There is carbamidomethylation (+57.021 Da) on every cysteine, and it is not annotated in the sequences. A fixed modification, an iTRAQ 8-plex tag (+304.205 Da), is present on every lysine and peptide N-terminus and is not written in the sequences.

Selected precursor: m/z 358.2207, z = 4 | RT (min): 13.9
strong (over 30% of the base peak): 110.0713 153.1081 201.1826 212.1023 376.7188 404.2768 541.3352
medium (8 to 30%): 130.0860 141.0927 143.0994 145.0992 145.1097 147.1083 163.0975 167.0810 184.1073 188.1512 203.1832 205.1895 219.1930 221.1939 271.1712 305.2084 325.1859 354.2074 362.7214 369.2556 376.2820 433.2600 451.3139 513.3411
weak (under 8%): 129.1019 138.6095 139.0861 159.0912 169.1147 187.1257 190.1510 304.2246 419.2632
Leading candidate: VHPNLNK 0.90
Calculated mass: 1428.8663 Da
Matched intensity: 42%
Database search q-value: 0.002
Observed mass: 1428.854 Da
Fragment ions: 110.0713 (imm H) | 271.1712 (b2++) | 305.2084 (whole tag) | 325.1859 (int(PNL)) | 376.2820 (a1) | 376.7188 (b4++) | 404.2768 (b1) | 433.2600 (b5++) | 451.3139 (y1) | 513.3411 (a2) | 541.3352 (b2)

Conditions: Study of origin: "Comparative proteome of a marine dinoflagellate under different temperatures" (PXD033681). The analysed material came from Prorocentrum donghaiense. The sample: material: cells; medium: K medium in filtered seawater (30 psu); itraq mix: 19, 22, 25 and 28 °C, two biological replicates each. Enzyme: trypsin. Mass spectrometer Q Exactive, fragmentation HCD.